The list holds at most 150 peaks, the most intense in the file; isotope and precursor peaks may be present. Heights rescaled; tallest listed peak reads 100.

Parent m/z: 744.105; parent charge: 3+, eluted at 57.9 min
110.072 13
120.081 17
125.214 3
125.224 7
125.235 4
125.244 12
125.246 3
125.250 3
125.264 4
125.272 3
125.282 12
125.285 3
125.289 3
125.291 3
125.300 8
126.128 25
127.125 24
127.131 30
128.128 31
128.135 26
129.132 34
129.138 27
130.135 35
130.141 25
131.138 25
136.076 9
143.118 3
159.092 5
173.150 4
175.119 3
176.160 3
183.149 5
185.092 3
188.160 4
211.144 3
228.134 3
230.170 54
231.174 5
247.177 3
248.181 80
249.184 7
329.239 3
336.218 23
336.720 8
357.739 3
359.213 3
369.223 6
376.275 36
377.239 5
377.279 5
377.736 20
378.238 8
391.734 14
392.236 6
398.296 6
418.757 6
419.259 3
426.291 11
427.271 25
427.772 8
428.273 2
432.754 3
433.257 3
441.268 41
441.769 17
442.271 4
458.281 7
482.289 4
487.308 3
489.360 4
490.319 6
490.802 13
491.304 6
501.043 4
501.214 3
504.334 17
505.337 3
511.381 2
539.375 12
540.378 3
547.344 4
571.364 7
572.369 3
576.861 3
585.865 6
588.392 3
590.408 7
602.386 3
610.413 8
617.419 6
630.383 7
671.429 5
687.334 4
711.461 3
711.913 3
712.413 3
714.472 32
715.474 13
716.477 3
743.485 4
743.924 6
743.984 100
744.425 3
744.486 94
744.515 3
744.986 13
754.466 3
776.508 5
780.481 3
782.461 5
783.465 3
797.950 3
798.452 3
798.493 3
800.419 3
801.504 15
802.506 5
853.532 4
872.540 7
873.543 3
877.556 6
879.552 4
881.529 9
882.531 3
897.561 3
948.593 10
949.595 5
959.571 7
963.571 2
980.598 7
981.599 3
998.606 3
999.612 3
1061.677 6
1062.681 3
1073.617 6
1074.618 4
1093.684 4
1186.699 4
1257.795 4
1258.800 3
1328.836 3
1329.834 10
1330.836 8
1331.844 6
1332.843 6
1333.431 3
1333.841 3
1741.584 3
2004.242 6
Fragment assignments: 376.275 = y(1) +K[+229.1629] | 504.334 = y(2) +Q | 617.419 = y(3) +L | 714.472 = y(4) +P | 357.739 = y(4)(2+) | 801.504 = y(5) +S | 872.540 = y(6) +A | 959.571 = y(7) +S | 1073.617 = y(8) +N | 1186.699 = y(9) +L | 359.213 = b(1) +[+229.1629]-E | 458.281 = b(2) +V | 571.364 = b(3) +L | 487.308 = y(2)-NH3 | 782.461 = b(5)-CH4SO | 881.529 = b(6)-CH4SO | 980.598 = b(7)-CH4SO | 1093.684 = b(8)-CH4SO | 230.170 = intact tag | 126.128 = tag reporter | 127.125 = tag reporter | 127.131 = tag reporter | 128.128 = tag reporter | 128.135 = tag reporter | 129.132 = tag reporter | 129.138 = tag reporter | 130.135 = tag reporter | 130.141 = tag reporter | 131.138 = tag reporter | 231.174 = intact tag 13C | 377.279 = y(1) 13C | 505.337 = y(2) 13C | 572.369 = b(3) 13C | 715.474 = y(4) 13C | 716.477 = y(4) 13C2 | 783.465 = b(5)-CH4SO 13C | 802.506 = y(5) 13C | 873.543 = y(6) 13C | 882.531 = b(6)-CH4SO 13C | 981.599 = b(7)-CH4SO 13C | 1074.618 = y(8) 13C
Sequence: [+229.1629]-EVLM[+15.9949]QVVLNSASPLQK[+229.1629] [probable]
Modified residues: a TMT 6/10/11-plex tag on the N-terminus, oxidation on M4 and a TMT 6/10/11-plex tag on K16
Calculated mass: 2229.2808 Da
Cleavages seen: 12 of 15
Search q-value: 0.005

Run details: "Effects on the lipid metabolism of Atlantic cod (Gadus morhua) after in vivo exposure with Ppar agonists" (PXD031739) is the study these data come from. The sample was obtained from Gadus morhua. Recorded for this sample: material: liver. The peptides result from digestion with trypsin. MS2 spectra: HCD, acquired on Q Exactive.